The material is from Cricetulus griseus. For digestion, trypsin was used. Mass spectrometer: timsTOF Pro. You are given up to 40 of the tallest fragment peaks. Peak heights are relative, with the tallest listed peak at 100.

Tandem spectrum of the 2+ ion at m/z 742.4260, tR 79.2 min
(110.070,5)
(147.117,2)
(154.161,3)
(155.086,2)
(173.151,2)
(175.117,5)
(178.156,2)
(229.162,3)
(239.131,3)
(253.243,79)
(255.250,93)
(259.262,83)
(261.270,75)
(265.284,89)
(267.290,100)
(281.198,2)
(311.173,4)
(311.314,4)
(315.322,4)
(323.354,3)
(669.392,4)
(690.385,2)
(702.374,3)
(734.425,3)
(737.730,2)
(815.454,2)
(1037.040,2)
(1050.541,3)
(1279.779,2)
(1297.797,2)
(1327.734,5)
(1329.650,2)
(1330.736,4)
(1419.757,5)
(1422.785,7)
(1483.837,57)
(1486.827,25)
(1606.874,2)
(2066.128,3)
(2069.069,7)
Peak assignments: -
ID: no reliable match